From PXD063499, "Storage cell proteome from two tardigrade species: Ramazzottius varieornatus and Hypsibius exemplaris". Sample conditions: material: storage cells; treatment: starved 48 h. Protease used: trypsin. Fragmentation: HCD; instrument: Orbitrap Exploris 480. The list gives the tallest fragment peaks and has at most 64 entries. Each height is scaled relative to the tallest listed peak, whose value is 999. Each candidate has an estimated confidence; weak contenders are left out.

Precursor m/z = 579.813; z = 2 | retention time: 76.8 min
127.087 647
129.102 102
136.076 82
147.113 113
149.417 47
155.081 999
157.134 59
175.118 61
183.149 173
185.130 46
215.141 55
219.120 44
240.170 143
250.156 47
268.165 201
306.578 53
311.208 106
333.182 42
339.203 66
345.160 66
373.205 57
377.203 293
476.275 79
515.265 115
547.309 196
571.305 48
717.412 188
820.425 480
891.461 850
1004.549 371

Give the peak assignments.
y1 +K at 147.113, y3 +TE at 377.203, y4 +V at 476.275, y5 +A at 547.309, y7 +GI at 717.412, y8 +C at 820.425, y9 +A at 891.461, y10 +I at 1004.549, b2 +GP at 155.081, b3 +I at 268.165, b4 +A at 339.203, y1-H2O at 129.102, b3-H2O at 250.156, a2 at 127.087, a3 at 240.170, a4 at 311.208, precursor-NH3(2+) at 571.305, internal-IA-CO at 157.134, internal-IA at 185.130, internal-IACG at 345.160

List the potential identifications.
GPIACGIAVTEK
ID confidence: 0.99

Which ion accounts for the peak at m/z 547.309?
The annotation at m/z 547.309 is y5, which stands for the last 5 residues (AVTEK), charge 1+.

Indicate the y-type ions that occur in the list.
y1, y3, y4, y5, y7, y8, y9 and y10.

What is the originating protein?
cathepsin X (RvY_05594-1, A0A1D1UVI5, Ramazzottius varieornatus), residues 202 to 213; number of other genes with the same peptide: 1.